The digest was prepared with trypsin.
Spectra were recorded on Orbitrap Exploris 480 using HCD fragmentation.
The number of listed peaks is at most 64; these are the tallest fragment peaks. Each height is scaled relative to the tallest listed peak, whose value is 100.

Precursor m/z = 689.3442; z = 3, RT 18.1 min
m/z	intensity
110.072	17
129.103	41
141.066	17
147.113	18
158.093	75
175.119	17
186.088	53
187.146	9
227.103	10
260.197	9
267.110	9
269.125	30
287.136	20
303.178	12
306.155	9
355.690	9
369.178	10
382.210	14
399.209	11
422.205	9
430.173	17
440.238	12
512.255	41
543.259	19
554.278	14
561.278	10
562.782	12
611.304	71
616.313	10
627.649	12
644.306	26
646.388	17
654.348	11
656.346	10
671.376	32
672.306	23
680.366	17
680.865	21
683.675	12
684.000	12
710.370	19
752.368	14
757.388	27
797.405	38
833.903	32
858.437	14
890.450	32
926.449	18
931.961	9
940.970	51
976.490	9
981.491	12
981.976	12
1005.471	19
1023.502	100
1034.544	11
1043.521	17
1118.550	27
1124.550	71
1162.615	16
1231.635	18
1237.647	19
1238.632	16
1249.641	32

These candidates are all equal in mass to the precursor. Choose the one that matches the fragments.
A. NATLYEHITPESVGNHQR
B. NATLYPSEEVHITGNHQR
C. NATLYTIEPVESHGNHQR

A. Matches among the b and y ions: 23 for A, 14 for B and 14 for C.

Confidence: 0.99
What each peak is:
* 110.072 = H immonium
* 158.093 = a2
* 175.119 = y1
* 186.088 = b2
* 227.103 = internal PE
* 267.110 = internal EH
* 269.125 = b3-H2O
* 287.136 = b3
* 303.178 = y2
* 306.155 = y5++
* 355.690 = y6++
* 382.210 = b4-H2O
* 399.209 = y7++
* 430.173 = internal YEH
* 440.238 = y3
* 512.255 = y9++
* 543.259 = internal LYEH
* 554.278 = y4
* 562.782 = y10++
* 611.304 = y5
* 627.649 = y16+++
* 710.370 = y6
* 752.368 = y13++
* 797.405 = y7
* 833.903 = y14++
* 890.450 = y15++
* 926.449 = y8
* 931.961 = y16-H2O++
* 940.970 = y16++
* 976.490 = y17++
* 1023.502 = y9
* 1043.521 = b9
* 1124.550 = y10